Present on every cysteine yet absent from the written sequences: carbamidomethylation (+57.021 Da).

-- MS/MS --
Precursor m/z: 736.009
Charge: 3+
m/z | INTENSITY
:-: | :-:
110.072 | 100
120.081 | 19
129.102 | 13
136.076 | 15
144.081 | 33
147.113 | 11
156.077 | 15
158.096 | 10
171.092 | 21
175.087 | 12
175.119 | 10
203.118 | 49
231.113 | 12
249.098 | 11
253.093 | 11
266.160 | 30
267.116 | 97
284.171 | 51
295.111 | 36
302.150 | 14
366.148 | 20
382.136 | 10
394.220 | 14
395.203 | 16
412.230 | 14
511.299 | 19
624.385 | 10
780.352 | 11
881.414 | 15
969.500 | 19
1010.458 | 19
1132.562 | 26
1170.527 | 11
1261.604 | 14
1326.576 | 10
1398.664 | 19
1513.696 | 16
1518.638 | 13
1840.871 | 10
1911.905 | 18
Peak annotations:
- imm H, 110.072
- imm F, 120.081
- y1-H2O, 129.102
- imm Y, 136.076
- y1, 147.113
- b2-CH4SO, 231.113
- internal DH, 253.093
- y2-H2O, 266.160
- a2, 267.116
- y2, 284.171
- b2, 295.111
- b3-CH4SO, 302.150
- b3, 366.148
- internal DHE, 382.136
- y3-H2O, 394.220
- y3-NH3, 395.203
- y3, 412.230
- y4, 511.299
- y5, 624.385
- b8-CH4SO, 881.414
- y8, 969.500
- b9-CH4SO, 1010.458
- y9, 1132.562
- y10, 1261.604
- y11, 1398.664
- y12, 1513.696
- b13-CH4SO, 1518.638
- y15, 1840.871
- y16, 1911.905
Top hit: M[Oxidation]FADLVDHEYSEEIVQHK
Posterior probability: 99%
PTMs: oxidation on M1 | Bond coverage: 12 of 17 | Precursor neutral mass: 2205.005 Da | Cleavage: one end was not made by the enzyme | Residues whose order the peaks leave open: M1-F2, D4-V6, S11-E13

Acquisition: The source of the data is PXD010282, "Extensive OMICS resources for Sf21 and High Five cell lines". Organisms in this study: Spodoptera frugiperda and Trichoplusia ni. The sample: strain: Sf21; material: cells; extract: tryptic peptides, high pH reversed-phase prefractionated; method: MaxQuant Andromeda peak list, HCD FTMS. The proteins were cleaved with trypsin. Fragment m/z values are singly charged equivalents where a charge could be assigned, and as recorded otherwise.